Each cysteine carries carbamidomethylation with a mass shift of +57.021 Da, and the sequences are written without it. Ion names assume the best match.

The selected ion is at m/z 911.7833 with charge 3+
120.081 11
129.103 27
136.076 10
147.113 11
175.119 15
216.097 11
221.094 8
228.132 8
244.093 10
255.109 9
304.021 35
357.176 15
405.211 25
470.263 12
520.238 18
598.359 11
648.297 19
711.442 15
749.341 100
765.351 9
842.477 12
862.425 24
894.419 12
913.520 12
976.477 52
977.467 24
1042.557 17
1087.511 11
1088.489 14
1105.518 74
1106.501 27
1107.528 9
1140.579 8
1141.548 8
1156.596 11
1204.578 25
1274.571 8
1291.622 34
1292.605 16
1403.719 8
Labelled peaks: [(175.119, "y1"), (216.097, "NT internal"), (244.093, "NE internal"), (357.176, "LNE internal"), (405.211, "y3"), (470.263, "ILNE internal"), (520.238, "y4"), (598.359, "b5"), (648.297, "y5"), (711.442, "b6"), (749.341, "y6"), (842.477, "b7"), (862.425, "y7"), (913.520, "b8"), (976.477, "y8"), (1042.557, "b9"), (1087.511, "y9-H2O"), (1088.489, "y9-NH3"), (1105.518, "y9"), (1156.596, "b10"), (1204.578, "y10"), (1274.571, "y11-NH3"), (1291.622, "y11")]
Top hit: KILNEIMAENTGQSVENITQDTER [0.99]
Modified residues: none | Elemental formula: C112H189N33O44S | Calculated monoisotopic mass: 2732.3287 Da | Mass error: -0.2 ppm | Protein: ATP-dependent Clp protease proteolytic subunit (clpP, A0AAI8MLU8) | Residues whose order the peaks leave open: K1-E5, T11-Q13, T22-E23

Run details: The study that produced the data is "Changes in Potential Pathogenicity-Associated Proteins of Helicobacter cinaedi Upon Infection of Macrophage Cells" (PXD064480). Derived from Helicobacter cinaedi CCUG 18818 = ATCC BAA-847. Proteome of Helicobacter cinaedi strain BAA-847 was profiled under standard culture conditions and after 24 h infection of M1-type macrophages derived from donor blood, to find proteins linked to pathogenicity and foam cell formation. Recorded for this sample: strain: ATCC BAA-847. Enzymatic digestion was performed using trypsin. Instrument of acquisition: Q Exactive HF.